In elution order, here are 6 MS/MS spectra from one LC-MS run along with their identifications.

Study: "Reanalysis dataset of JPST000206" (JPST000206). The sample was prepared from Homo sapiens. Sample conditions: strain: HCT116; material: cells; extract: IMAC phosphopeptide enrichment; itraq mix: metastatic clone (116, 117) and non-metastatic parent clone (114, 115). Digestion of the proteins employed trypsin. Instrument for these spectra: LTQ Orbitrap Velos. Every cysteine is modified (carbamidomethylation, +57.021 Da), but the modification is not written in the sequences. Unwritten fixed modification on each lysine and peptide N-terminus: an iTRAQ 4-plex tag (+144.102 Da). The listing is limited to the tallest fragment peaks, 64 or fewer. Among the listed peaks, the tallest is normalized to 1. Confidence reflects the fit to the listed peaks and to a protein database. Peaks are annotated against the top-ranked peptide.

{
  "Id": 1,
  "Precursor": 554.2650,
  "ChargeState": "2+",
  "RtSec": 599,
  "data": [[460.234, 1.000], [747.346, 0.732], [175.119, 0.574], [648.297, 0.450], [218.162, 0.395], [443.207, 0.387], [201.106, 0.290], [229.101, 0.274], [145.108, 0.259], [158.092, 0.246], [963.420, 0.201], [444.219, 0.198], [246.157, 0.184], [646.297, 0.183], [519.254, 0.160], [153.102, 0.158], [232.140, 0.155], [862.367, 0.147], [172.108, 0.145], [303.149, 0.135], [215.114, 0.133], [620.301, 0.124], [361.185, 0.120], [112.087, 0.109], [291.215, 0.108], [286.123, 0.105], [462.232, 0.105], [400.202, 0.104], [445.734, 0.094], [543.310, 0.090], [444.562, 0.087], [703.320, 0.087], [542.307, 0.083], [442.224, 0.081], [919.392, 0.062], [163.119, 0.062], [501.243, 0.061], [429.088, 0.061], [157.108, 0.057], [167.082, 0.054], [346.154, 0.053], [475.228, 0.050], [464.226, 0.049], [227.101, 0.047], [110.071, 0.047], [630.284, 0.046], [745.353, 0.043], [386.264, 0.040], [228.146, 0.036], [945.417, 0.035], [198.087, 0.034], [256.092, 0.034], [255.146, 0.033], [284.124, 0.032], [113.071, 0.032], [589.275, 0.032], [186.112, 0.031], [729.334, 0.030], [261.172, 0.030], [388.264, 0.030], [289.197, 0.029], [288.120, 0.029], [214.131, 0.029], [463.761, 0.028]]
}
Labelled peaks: 175.119 [y1] | 232.140 [y2] | 460.234 [y4] | 589.275 [y5] | 646.297 [y6] | 747.346 [y7] | 862.367 [y8] | 246.157 [b1] | 361.185 [b2] | 462.232 [b3] | 519.254 [b4] | 648.297 [b5] | 745.353 [b6] | 157.108 [y1-H2O] | 158.092 [y1-NH3] | 214.131 [y2-H2O] | 215.114 [y2-NH3] | 346.154 [y3-NH3] | 442.224 [y4-H2O] | 443.207 [y4-NH3] | 729.334 [y7-H2O] | 444.219 [b3-H2O] | 501.243 [b4-H2O] | 630.284 [b5-H2O] | 218.162 [a1] | 620.301 [a5] | 201.106 [int(PM-CO)] | 227.101 [int(EP)] | 229.101 [int(PM)] | 284.124 [int(GEP)] | 286.123 [int(PMG)] | 288.120 [int(TGE)] | 112.087 [Imm-R-NH3] | 145.108 [whole tag]
Potential peptides:
  TDTGEPMGR | 99%
Modified residues: only the fixed ones
Matched intensity: 77%
Bond coverage: 8 of 8
Order taken from the database: none

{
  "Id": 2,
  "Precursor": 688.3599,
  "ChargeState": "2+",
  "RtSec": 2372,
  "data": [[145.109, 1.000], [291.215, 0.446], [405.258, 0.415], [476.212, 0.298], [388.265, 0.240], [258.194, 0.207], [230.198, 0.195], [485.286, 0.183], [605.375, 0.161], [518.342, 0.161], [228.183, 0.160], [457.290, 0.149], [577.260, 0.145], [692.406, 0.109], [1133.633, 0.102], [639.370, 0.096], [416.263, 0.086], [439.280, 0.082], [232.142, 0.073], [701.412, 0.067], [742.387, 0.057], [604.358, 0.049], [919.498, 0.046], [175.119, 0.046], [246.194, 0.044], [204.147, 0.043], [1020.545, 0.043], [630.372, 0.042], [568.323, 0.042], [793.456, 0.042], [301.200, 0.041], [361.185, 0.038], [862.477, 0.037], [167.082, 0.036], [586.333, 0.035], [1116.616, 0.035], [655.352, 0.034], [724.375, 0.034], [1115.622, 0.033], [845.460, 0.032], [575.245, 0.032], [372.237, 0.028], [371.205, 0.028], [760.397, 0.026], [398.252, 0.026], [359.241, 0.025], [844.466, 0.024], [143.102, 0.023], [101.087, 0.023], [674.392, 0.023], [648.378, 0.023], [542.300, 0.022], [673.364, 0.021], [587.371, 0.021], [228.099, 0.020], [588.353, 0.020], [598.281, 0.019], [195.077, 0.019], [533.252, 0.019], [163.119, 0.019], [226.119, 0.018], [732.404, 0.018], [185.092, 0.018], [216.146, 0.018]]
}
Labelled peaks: 291.215 [y1] | 405.258 [y2] | 518.342 [y3] | 605.375 [y4] | 692.406 [y5] | 793.456 [y6] | 258.194 [b1] | 359.241 [b2] | 416.263 [b3] | 588.353 [y4-NH3] | 674.392 [y5-H2O] | 862.477 [y7-H3PO4] | 919.498 [y8-H3PO4] | 1020.545 [y9-H3PO4] | 398.252 [b3-H2O] | 485.286 [b4-H3PO4] | 586.333 [b5-H3PO4] | 673.364 [b6-H3PO4] | 760.397 [b7-H3PO4] | 230.198 [a1] | 388.265 [a3] | 639.370 [parent-H3PO4 2+] | 145.109 [whole tag]
Potential peptides:
  LTGS(+79.97)TSSLNK | 99%
Modified residues: phosphorylation on S4
Matched intensity: 64%
Bond coverage: 9 of 9
Order taken from the database: none

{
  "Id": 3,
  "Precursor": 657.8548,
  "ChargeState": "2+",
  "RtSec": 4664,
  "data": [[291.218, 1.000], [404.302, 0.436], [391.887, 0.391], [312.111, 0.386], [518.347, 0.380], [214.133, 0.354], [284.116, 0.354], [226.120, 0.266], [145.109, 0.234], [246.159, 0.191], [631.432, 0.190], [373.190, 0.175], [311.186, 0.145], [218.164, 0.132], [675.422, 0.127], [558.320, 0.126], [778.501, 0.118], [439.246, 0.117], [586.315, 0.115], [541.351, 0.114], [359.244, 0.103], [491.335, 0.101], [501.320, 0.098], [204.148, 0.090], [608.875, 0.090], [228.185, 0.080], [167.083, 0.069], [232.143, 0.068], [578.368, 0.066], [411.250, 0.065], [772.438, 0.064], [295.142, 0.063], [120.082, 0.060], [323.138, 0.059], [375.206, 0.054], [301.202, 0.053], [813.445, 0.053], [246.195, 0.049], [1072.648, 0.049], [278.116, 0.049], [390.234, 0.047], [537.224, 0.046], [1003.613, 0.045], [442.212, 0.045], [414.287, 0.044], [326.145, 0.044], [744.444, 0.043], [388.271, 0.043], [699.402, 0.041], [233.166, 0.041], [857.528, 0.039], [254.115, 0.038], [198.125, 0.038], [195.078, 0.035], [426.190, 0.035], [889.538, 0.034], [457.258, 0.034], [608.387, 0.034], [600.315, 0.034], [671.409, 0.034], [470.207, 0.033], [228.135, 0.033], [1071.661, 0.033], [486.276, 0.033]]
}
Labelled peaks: 291.218 [y1] | 404.302 [y2] | 518.347 [y3] | 631.432 [y4] | 778.501 [y5] | 1003.613 [y7] | 312.111 [b1] | 537.224 [b3] | 501.320 [y3-NH3] | 889.538 [y6-NH3] | 311.186 [b2-H3PO4] | 439.246 [b3-H3PO4] | 586.315 [b4-H3PO4] | 699.402 [b5-H3PO4] | 813.445 [b6-H3PO4] | 284.116 [a1] | 608.875 [parent-H3PO4 2+] | 198.125 [int(PQ-CO)] | 226.120 [int(PQ)] | 228.135 [int(IN)] | 373.190 [int(PQF)] | 375.206 [int(FIN)] | 486.276 [int(PQFI)] | 600.315 [int(PQFIN)] | 120.082 [Imm-F]
Potential peptides:
  S(+79.97)PQFINLK | 99%
Modified residues: phosphorylation on S1
Matched intensity: 57%
Bond coverage: 6 of 7
Order taken from the database: P2-Q3

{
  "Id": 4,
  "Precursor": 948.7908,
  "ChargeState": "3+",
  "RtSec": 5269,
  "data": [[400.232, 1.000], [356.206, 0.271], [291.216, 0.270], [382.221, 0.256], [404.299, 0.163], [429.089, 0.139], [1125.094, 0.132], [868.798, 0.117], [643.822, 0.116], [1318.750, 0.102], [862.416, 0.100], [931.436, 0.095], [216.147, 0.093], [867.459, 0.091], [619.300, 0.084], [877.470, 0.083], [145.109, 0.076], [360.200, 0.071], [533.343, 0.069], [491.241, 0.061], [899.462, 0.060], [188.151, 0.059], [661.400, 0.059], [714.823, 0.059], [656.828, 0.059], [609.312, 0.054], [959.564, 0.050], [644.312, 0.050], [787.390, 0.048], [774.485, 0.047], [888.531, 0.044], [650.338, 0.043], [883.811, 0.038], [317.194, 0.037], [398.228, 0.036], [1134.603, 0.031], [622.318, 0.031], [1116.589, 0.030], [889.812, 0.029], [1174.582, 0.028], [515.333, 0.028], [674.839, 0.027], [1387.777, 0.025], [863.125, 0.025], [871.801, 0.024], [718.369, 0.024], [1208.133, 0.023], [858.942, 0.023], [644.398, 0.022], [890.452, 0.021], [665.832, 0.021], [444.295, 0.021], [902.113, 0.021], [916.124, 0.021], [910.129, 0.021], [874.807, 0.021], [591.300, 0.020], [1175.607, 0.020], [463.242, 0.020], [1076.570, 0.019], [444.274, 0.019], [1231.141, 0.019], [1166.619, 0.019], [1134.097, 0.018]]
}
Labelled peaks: 291.216 [y1] | 404.299 [y2] | 533.343 [y3] | 661.400 [y4] | 774.485 [y5] | 888.531 [y6] | 959.564 [y7] | 1318.750 [y10] | 216.147 [b1] | 317.194 [b2] | 515.333 [y3-H2O] | 1387.777 [y11-H3PO4] | 1076.570 [y18-H3PO4 2+] | 1125.094 [y19-H3PO4 2+] | 400.232 [b3-H3PO4] | 714.823 [b12-H3PO4 2+] | 188.151 [a1] | 916.124 [parent-H3PO4 3+] | 650.338 [int(PPNQGR)] | 145.109 [whole tag]
Potential peptides:
  ATT(+79.97)PPNQGRPDS(+79.97)PVYANLQELK | 98%
Modified residues: phosphorylation on T3 and phosphorylation on S12
Matched intensity: 50%
Bond coverage: 10 of 21
Order taken from the database: T3-S12, P13-Y15

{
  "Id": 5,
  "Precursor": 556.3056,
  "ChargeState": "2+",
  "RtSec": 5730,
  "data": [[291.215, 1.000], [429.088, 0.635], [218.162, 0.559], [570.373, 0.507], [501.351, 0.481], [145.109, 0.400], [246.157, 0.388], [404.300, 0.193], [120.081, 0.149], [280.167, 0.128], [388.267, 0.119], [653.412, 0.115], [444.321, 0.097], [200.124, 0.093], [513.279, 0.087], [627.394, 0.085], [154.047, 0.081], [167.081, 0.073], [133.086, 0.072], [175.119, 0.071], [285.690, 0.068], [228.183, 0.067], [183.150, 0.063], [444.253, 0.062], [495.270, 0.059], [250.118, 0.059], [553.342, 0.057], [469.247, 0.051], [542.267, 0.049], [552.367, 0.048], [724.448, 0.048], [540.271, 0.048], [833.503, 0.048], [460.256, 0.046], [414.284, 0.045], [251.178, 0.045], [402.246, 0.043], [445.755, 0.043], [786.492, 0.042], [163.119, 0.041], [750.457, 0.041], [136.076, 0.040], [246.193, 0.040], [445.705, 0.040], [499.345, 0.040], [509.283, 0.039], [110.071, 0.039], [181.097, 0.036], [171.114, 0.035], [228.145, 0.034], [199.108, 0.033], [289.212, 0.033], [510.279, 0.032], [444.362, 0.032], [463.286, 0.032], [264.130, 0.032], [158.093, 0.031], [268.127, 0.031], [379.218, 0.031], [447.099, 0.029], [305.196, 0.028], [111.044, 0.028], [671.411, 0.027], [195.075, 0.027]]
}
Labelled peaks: 291.215 [y1] | 404.300 [y2] | 501.351 [y3] | 246.157 [b1] | 444.253 [b3] | 570.373 [y4-H3PO4] | 285.690 [y4-H3PO4 2+] | 513.279 [b4-H3PO4] | 218.162 [a1] | 171.114 [int(PT-CO)] | 181.097 [int(PT-H2O)] | 199.108 [int(PT)] | 145.109 [whole tag]
Potential peptides:
  TPTS(+79.97)PIK | 90%
  TPTS(+79.97)PLK | 5%
Mass alone cannot separate the I and L versions.
Modified residues: phosphorylation on S4
Matched intensity: 54%
Bond coverage: 5 of 6
Order taken from the database: P2-T3

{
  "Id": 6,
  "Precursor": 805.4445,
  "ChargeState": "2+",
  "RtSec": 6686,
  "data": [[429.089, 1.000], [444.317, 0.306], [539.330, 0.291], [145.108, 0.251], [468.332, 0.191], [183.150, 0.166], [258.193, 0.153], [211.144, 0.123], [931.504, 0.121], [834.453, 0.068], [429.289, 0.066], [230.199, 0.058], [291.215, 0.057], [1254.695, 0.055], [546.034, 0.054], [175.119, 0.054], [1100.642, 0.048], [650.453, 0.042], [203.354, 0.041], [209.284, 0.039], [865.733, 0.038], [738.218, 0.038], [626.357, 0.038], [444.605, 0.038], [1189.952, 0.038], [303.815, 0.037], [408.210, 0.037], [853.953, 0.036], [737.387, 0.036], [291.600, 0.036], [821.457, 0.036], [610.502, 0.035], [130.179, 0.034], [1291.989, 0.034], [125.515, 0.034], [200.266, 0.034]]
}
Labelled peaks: 175.119 [y1] | 539.330 [y5] | 258.193 [b1] | 468.332 [b3] | 737.387 [y7-H3PO4] | 834.453 [y8-H3PO4] | 931.504 [y9-H3PO4] | 1254.695 [y12-H3PO4] | 230.199 [a1] | 145.108 [whole tag]
Potential peptides:
  LPLLPPES(+79.97)PGPLR | 99%
Modified residues: phosphorylation on S8
Matched intensity: 34%
Bond coverage: 4 of 12
Order taken from the database: P2-L3, L4-S8, P9-L12